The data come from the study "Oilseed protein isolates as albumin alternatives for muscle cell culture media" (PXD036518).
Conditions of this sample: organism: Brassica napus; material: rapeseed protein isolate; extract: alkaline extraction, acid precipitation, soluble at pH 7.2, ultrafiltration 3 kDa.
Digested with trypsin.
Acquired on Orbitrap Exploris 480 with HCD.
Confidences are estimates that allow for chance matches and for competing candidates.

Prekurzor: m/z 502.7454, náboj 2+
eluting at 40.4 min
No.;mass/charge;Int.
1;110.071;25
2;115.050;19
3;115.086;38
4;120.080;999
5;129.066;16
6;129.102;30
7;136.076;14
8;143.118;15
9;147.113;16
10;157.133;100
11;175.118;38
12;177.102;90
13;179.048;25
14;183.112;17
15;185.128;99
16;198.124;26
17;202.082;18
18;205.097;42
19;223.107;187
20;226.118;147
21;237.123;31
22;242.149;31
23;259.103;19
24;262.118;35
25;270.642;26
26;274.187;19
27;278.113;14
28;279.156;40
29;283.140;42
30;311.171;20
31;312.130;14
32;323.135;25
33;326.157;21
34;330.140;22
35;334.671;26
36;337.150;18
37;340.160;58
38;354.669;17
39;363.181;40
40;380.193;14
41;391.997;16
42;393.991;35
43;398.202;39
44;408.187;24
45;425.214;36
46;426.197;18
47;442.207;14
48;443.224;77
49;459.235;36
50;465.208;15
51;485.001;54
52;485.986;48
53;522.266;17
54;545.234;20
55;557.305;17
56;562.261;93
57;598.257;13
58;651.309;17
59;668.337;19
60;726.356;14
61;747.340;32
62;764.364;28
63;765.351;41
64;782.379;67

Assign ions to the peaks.
223.11: y2; 337.15: y4; 465.21: y5; 562.26: y6; 185.13: b2; 242.15: b3; 443.22: b5; 668.34: b7; 782.38: b9; 205.10: y2-H2O; 262.12: y3-H2O; 545.23: y6-NH3; 311.17: b4-H2O; 425.21: b5-H2O; 426.20: b5-NH3; 522.27: b6-H2O; 651.31: b7-NH3; 764.36: b9-H2O; 765.35: b9-NH3; 157.13: a2; 115.05: internal GG; 129.07: internal AG; 198.12: internal PQ-CO; 202.08: internal SN; 226.12: internal PQ; 259.10: internal GSN; 283.14: internal PQG; 330.14: internal AGSN; 340.16: internal NPQ; 120.08: immonium F

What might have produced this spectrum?
LAGSNPQGGFG - 99%

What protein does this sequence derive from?
11S globulin (BnaA08g13680D, A0A078FMU9, Brassica napus), residues 214 to 224; the same sequence is also encoded elsewhere (other genes: 1).

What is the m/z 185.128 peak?
m/z 185.128: b2, the first 2 residues (LA), charge 1+.

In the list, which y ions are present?
y2, y4, y5 and y6.